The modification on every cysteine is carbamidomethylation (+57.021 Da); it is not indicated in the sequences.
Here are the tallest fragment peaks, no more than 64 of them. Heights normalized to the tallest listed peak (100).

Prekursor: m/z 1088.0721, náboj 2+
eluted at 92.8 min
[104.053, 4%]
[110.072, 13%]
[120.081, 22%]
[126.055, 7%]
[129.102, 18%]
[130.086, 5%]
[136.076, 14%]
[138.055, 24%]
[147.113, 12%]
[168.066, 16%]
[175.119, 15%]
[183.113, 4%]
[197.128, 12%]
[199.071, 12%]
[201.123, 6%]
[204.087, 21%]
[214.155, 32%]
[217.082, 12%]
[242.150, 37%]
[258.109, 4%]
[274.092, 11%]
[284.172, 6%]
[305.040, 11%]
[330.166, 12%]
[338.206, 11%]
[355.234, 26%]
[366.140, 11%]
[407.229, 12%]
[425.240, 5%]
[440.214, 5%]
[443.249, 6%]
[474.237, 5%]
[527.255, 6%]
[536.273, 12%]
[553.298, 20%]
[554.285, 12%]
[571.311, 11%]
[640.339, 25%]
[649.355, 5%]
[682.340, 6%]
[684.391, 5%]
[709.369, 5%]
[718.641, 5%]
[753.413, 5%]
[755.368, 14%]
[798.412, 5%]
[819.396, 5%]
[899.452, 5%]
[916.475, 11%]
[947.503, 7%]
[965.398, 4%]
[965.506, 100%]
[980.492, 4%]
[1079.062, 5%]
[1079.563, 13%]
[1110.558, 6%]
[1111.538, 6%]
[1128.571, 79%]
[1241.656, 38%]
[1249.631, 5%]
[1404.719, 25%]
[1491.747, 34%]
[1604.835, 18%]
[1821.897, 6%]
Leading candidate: QLLSELSYIYPIDLNEHK, probability 99%
Elemental formula: C100H155N23O31
Theoretical neutral mass: 2174.1259 Da
Mass error: +1.7 ppm
Bond coverage: 13 of 17
From protein: UV radiation resistance-associated gene protein (UVRAG, Q9P2Y5)
Position in protein: 320-337
Precursor neutral mass: 2174.130 Da
Order taken from the database: Q1-L2, S4-E5, P11-I12, N15-E16
Explained peaks:
[104.053, 4%] (unknown)
[110.072, 13%] (Imm-H)
[120.081, 22%] (unknown)
[126.055, 7%] (unknown)
[129.102, 18%] (y(1)-H2O)
[130.086, 5%] (y(1)-NH3)
[136.076, 14%] (Imm-Y)
[138.055, 24%] (unknown)
[147.113, 12%] (y(1))
[168.066, 16%] (unknown)
[175.119, 15%] (unknown)
[183.113, 4%] (int LS-H2O)
[197.128, 12%] (unknown)
[199.071, 12%] (int SE-H2O)
[201.123, 6%] (int LS)
[204.087, 21%] (unknown)
[214.155, 32%] (a(2))
[217.082, 12%] (int SE)
[242.150, 37%] (b(2))
[258.109, 4%] (unknown)
[274.092, 11%] (unknown)
[284.172, 6%] (y(2))
[305.040, 11%] (unknown)
[330.166, 12%] (int LSE)
[338.206, 11%] (b(3)-NH3)
[355.234, 26%] (b(3))
[366.140, 11%] (unknown)
[407.229, 12%] (unknown)
[425.240, 5%] (b(4)-NH3)
[440.214, 5%] (unknown)
[443.249, 6%] (int LLSE)
[474.237, 5%] (unknown)
[527.255, 6%] (y(4))
[536.273, 12%] (unknown)
[553.298, 20%] (b(5)-H2O)
[554.285, 12%] (b(5)-NH3)
[571.311, 11%] (b(5))
[640.339, 25%] (y(5))
[649.355, 5%] (unknown)
[682.340, 6%] (int PIDLNE)
[684.391, 5%] (b(6))
[709.369, 5%] (unknown)
[718.641, 5%] (unknown)
[753.413, 5%] (b(7)-H2O)
[755.368, 14%] (y(6))
[798.412, 5%] (unknown)
[819.396, 5%] (unknown)
[899.452, 5%] (unknown)
[916.475, 11%] (b(8)-H2O)
[947.503, 7%] (y(8)-H2O)
[965.398, 4%] (unknown)
[965.506, 100%] (y(8))
[980.492, 4%] (unknown)
[1079.062, 5%] (parent-H2O²⁺)
[1079.563, 13%] (parent-NH3²⁺)
[1110.558, 6%] (y(9)-H2O)
[1111.538, 6%] (y(9)-NH3)
[1128.571, 79%] (y(9))
[1241.656, 38%] (y(10))
[1249.631, 5%] (unknown)
[1404.719, 25%] (y(11))
[1491.747, 34%] (y(12))
[1604.835, 18%] (y(13))
[1821.897, 6%] (unknown)

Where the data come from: Organism(s): Homo sapiens. The sample: material: kidney tissue; method: LC-MS/MS, Q Exactive HF. The sample was digested using trypsin. MS/MS fragmentation: HCD.